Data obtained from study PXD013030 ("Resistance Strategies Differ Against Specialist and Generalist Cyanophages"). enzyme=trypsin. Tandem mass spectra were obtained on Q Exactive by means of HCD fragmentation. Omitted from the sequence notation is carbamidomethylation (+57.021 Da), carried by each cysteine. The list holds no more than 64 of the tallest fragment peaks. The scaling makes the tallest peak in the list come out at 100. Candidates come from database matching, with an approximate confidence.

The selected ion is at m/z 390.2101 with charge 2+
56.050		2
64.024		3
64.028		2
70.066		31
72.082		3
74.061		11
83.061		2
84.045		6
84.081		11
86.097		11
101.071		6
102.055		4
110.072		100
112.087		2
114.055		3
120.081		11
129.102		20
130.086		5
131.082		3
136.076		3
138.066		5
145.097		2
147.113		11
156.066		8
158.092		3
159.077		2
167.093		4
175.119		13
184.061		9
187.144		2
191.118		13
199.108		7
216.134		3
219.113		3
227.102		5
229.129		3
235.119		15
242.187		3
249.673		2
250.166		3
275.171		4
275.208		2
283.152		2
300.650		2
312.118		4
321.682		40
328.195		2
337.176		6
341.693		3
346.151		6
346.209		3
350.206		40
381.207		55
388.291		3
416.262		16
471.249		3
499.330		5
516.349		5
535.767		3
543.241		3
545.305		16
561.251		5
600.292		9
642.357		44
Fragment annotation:
imm(H) 110.07
precursor-18(2+) 381.21
y6 642.36
y6(2+) 321.68
imm(P) 70.07
y4 416.26
y5 545.31
b2 235.12
y1 175.12
internal-PE-28 199.11
imm(E-18) 84.05
b3-18 346.15
internal-PE 227.10
imm(E) 102.06
y2-17 229.13
y1-17 158.09
imm(V) 72.08
imm(R-17) 112.09
y3-17 328.20
Candidate sequences:
#1 HPEAVAR 0.90
PTMs: none; Elemental formula: C33H54N12O10; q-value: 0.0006; Neutral mass: 778.406 Da; Residues the ladder does not order: A4-A6